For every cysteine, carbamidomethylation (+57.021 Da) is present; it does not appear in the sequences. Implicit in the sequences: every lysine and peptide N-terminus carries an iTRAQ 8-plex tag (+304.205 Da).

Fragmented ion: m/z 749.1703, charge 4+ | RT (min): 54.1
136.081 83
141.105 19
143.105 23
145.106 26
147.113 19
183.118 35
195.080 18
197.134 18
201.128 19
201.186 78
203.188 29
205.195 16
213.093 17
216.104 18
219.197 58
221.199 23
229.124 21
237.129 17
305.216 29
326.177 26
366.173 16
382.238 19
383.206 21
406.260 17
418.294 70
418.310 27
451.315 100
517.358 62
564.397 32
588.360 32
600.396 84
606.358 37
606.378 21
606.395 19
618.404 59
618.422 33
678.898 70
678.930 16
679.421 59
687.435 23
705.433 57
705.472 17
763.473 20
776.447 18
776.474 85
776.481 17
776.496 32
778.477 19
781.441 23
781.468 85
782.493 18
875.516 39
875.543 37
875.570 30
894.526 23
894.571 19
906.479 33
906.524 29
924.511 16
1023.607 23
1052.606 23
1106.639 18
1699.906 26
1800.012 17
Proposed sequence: LVTYLETAVEVDPERPVLVDK
Confidence in the match: 85%
Close rivals: nothing close
Mods: only the fixed ones
Chemical formula: C122[13C]14H225N31[15N]2O41
Explained intensity: 31%
Backbone bonds with an ion: 10 of 20
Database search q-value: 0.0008
Fragment annotation:
ion	m/z
y1	451.32
y4	778.48
y9^2+	678.90
y12	1699.91
b1	418.29
b2	517.36
b3	618.40
b4	781.47
b5	894.57
b6	1023.61
b3-H2O	600.40
b4-H2O	763.47
b7-H2O	1106.64

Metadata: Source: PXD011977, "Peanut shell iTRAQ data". This one is from Arachis hypogaea. Conditions of this sample: run type: fraction series; material: shell; extract: high-pH reversed-phase peptide fraction; itraq channels: mixed treatment conditions. Proteins were proteolysed with trypsin. Instrument: TripleTOF 5600.